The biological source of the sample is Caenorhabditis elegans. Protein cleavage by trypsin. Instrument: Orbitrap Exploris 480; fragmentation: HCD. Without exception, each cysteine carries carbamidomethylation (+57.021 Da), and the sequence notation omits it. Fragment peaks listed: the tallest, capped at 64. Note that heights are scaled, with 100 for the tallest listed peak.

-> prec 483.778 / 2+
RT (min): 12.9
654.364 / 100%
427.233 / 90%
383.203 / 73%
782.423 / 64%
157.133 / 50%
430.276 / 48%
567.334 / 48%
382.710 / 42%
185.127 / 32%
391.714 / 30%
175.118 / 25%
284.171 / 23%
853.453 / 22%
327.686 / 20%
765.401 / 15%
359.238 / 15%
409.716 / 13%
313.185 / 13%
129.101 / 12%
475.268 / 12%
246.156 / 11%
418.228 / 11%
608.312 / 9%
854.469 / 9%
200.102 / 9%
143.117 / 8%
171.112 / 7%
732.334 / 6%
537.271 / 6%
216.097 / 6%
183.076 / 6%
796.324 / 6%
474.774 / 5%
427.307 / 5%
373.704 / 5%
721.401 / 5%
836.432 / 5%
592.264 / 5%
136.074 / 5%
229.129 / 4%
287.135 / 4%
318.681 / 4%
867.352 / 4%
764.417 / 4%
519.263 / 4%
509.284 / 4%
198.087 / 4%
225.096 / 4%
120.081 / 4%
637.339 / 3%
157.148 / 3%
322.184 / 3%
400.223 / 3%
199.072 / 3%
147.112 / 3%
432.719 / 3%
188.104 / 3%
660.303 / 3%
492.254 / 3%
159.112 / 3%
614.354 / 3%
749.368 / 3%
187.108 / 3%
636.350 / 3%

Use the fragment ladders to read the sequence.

The precursor has m/z 483.778 and charge 2+, which gives a neutral mass of 965.541 Da.

For the y series, read from the C-terminus and start from water plus a proton (19.018):
y1 175.118: +156.100 = R
y2 246.156: +71.038 = A
y3 359.238: +113.082 = L/I
y4 430.276: +71.038 = A
y5 567.334: +137.058 = H
y6 654.364: +87.030 = S
y7 782.423: +128.059 = Q
y8 853.453: +71.030 = A
From the final y ion to the whole peptide (MH+): 113.10 = L/I

With a proton (1.007) as the starting point, the b ladder from the N-terminus reads:
b2 185.127: +184.120 = perhaps A + L/I (order unknown)
b3 313.185: +128.058 = Q
b5 537.271: +224.086 = perhaps H + S (order unknown)
b6 608.312: +71.041 = A
b7 721.401: +113.089 = L/I
Last b -> MH+ - H2O (whole peptide): 227.14 = perhaps A + R, or L/I + N, or Q + V (order unknown)

Match = LAQSHAIAR, mass (calc.) = 965.541 Da. The mass differences alone cannot distinguish L from I.

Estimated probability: 99%
Annotation: 175.12 is y1, 246.16 is y2, 359.24 is y3, 430.28 is y4, 567.33 is y5, 284.17 is y5^2, 654.36 is y6, 327.69 is y6^2, 782.42 is y7, 391.71 is y7^2, 853.45 is y8, 427.23 is y8^2, 185.13 is b2, 313.19 is b3, 537.27 is b5, 608.31 is b6, 721.40 is b7, 229.13 is y2-17, 636.35 is y6-18, 637.34 is y6-17, 318.68 is y6-18^2, 764.42 is y7-18, 765.40 is y7-17, 382.71 is y7-18^2, 383.20 is y7-17^2, 836.43 is y8-17, 418.23 is y8-18^2, 519.26 is b5-18, 157.13 is a2, 474.77 is p-18^2, 198.09 is internal QS-18, 200.10 is internal AQ, 216.10 is internal QS, 225.10 is internal SH, 287.14 is internal AQS, 322.18 is internal HAI